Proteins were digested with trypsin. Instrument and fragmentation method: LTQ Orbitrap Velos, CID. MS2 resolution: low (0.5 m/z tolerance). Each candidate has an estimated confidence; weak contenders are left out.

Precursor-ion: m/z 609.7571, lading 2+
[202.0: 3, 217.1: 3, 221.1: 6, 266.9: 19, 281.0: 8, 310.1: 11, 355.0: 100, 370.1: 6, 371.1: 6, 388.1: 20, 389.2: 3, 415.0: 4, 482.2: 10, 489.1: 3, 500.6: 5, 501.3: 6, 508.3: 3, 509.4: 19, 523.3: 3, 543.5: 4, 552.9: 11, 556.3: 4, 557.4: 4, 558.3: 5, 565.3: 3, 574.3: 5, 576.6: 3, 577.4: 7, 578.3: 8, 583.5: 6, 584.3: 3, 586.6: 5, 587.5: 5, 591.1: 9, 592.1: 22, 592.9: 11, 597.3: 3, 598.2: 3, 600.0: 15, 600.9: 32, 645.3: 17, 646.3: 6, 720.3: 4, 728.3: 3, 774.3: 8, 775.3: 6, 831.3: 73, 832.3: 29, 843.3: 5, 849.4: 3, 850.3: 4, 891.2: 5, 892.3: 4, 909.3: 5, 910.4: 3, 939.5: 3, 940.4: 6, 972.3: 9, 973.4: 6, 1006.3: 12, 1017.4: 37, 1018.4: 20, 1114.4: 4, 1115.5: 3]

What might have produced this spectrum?
NSWGEYGDYK
P(correct): 0.99

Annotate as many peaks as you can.
m/z 202.0: b2
m/z 310.1: y2
m/z 370.1: b3-H2O
m/z 371.1: b3-NH3
m/z 388.1: b3
m/z 389.2: b3 iso1
m/z 482.2: y4
m/z 509.4: y8++
m/z 552.9: y9++
m/z 574.3: b5
m/z 600.9: p-H2O++
m/z 645.3: y5
m/z 646.3: y5 iso1
m/z 720.3: b6-NH3
m/z 774.3: y6
m/z 831.3: y7
m/z 832.3: y7 iso1
m/z 909.3: b8
m/z 910.4: b8 iso1
m/z 1017.4: y8
m/z 1018.4: y8 iso1

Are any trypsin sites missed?
No site was missed.

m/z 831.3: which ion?
Identity of m/z 831.3: y7 - the last 7 residues (GEYGDYK), charge 1+.

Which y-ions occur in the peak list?
y2, y4, y5, y6, y7, y8 and y9.